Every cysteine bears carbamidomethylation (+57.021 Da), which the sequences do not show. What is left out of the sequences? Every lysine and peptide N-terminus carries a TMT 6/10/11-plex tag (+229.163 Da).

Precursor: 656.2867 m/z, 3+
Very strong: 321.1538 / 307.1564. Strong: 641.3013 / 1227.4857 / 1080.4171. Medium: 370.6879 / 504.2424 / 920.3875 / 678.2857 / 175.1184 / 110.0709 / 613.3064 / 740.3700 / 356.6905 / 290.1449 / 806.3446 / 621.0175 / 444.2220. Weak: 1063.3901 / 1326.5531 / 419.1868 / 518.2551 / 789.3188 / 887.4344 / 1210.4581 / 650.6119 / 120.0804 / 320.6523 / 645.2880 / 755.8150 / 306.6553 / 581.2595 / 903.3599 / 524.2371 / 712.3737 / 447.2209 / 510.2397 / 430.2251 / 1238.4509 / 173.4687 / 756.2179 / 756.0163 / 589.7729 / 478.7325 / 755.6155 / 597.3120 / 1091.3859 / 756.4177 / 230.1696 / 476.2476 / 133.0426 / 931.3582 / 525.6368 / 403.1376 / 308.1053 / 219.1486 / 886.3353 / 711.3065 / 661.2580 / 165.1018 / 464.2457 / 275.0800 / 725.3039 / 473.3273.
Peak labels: 175.1184 [y1 +R] | 290.1449 [y2 +D] | 419.1868 [y3 +E] | 518.2551 [y4 +V] | 678.2857 [y5 +C] | 806.3446 [y6 +Q] | 920.3875 [y7 +N] | 1080.4171 [y8 +C] | 1227.4857 [y9 +F] | 1326.5531 [y10 +V] | 447.2209 [b2 +GC] | 504.2424 [b3 +G] | 641.3013 [b4 +H] | 321.1538 [b4^2] | 740.3700 [b5 +V] | 370.6879 [b5^2] | 887.4344 [b6 +F] | 444.2220 [b6^2] | 524.2371 [b7^2 +C] | 581.2595 [b8^2 +N] | 645.2880 [b9^2 +Q] | 725.3039 [b10^2 +C] | 661.2580 [y5-NH3] | 789.3188 [y6-NH3] | 903.3599 [y7-NH3] | 1063.3901 [y8-NH3] | 1210.4581 [y9-NH3] | 476.2476 [a3] | 613.3064 [a4] | 712.3737 [a5] | 650.6119 [prec-NH3^3] | 275.0800 [internal-CN] | 308.1053 [internal-FC] | 403.1376 [internal-CNQ] | 110.0709 [imm H] | 120.0804 [imm F] | 133.0426 [imm C(cam)] | 230.1696 [intact tag]
Possible identities:
  GCGHVFCNQCVEDR (near certain, 99%)
Molecular formula: C76[13C]4H124N25[15N]O26S3
Theoretical neutral mass: 1965.8447 Da
Matched intensity: 73%
Cleavages seen: 12 of 13
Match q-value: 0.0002
Source protein: E3 ubiquitin protein ligase (CTHT_0025710, G0S619)
Residues: 663-676
Species: Chaetomium thermophilum

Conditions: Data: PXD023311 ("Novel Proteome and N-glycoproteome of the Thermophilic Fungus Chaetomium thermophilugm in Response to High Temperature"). The specimen is from Thermochaetoides thermophila. Conditions of this sample: strain: CGMCC 3.17990; material: mycelium; medium: CCM medium; time: 3 days growth; temperature: 30, 50 and 55 °C mixed in one TMT set; fraction: 10. Digestion protease: trypsin. Data were collected with HCD fragmentation on Q Exactive Plus.